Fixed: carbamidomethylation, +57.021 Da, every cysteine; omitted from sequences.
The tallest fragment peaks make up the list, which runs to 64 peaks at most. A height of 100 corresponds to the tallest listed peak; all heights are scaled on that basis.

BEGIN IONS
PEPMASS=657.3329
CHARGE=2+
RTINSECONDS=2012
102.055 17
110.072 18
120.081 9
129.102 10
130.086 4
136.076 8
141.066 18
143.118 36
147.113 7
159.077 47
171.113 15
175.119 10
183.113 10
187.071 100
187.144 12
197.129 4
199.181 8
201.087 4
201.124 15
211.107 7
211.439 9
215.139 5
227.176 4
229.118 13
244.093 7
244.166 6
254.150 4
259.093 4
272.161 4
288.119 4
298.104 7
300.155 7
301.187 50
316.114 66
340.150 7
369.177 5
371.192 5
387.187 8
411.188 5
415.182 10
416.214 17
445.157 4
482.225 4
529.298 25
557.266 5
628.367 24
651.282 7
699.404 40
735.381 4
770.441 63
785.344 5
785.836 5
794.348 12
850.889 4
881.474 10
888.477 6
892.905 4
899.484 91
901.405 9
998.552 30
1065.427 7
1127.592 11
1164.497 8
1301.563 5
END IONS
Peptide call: GEEVEAAVIDGPK - 0.99
Formula: C56H92N14O22
Precursor mass error: +0.1 ppm
Share of listed intensity explained: 76%
Bonds covered: 11 of 12
Protein: Ornithine carbamoyltransferase (argF, Q0K783)
Location: 269-281
Taxon: Cupriavidus necator
Observed mass: 1312.651 Da
Order taken from the database: G1-E2
What each peak is: 187.071 -> b2, 899.484 -> y9, 316.114 -> b3, 770.441 -> y8, 301.187 -> y3, 159.077 -> a2, 699.404 -> y7, 143.118 -> int. AV-28, 998.552 -> y10, 529.298 -> y5, 628.367 -> y6, 416.214 -> y4, 102.055 -> imm E, 201.124 -> int. EV-28, 171.113 -> int. AV, 229.118 -> int. EV, 1127.592 -> y11, 415.182 -> b4, 881.474 -> y9-18, 129.102 -> y1-18, 387.187 -> a4, 298.104 -> b3-18, 211.107 -> int. EV-18, 300.155 -> int. VEA, 147.113 -> y1, 244.166 -> y2, 371.192 -> int. VEAA, 201.087 -> int. EA, 259.093 -> int. EE, 130.086 -> y1-17, 288.119 -> a3

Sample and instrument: Species: Cupriavidus necator H16. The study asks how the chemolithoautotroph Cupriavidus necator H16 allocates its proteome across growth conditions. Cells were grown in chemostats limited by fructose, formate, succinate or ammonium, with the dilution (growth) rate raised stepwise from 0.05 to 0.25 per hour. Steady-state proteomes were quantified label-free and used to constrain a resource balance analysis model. The proteins had been digested by trypsin. Recorded with HCD fragmentation (instrument: Q Exactive HF).